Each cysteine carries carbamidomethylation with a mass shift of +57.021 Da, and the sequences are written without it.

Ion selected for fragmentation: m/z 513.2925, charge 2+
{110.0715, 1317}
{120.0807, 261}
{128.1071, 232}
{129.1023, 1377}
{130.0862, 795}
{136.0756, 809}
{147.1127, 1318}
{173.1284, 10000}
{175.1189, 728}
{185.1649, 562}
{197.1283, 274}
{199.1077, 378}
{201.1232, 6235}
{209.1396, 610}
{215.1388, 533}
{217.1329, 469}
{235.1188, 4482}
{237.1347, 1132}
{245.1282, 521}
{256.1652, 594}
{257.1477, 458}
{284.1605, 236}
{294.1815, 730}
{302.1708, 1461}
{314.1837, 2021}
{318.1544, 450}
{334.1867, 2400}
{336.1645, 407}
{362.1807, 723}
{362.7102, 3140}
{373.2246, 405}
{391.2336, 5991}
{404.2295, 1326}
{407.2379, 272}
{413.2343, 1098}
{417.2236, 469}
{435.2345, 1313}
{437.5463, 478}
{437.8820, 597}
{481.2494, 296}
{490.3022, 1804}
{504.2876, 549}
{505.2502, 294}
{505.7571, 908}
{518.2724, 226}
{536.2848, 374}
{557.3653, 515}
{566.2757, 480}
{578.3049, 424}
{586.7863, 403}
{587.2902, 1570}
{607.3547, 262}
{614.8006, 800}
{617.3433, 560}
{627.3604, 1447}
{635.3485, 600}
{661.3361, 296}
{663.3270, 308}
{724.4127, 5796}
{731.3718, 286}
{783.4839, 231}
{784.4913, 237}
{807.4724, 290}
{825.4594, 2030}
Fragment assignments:
147.1127 y1
294.1815 y2
391.2336 y3
490.3022 y4
627.3604 y5
314.1837 y5^2+
724.4127 y6
362.7102 y6^2+
825.4594 y7
413.2343 y7^2+
201.1232 b2
302.1708 b3
536.2848 b5
635.3485 b6
129.1023 y1-H2O
130.0862 y1-NH3
373.2246 y3-H2O
404.2295 y7-H2O^2+
284.1605 b3-H2O
518.2724 b5-H2O
617.3433 b6-H2O
173.1284 a2
607.3547 a6
504.2876 precursor-H2O^2+
197.1283 internal VP
199.1077 internal TP
209.1396 internal HV-CO
215.1388 internal LT
217.1329 internal PF-CO
235.1188 internal PH
237.1347 internal HV
245.1282 internal PF
318.1544 internal TPH-H2O
334.1867 internal PHV
336.1645 internal TPH
435.2345 internal TPHV
578.3049 internal PHVPF
110.0715 immonium H
120.0807 immonium F
Assignment: SLTPHVPFK
ID confidence: near certain, 99%
Close rivals: none in contention
Modified residues: none | Formula: C49H76N12O12 | Precursor error: -0.1 ppm | Observed mass: 1024.570 Da

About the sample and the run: Material from Homo sapiens was analysed. Which fragmentation method? HCD.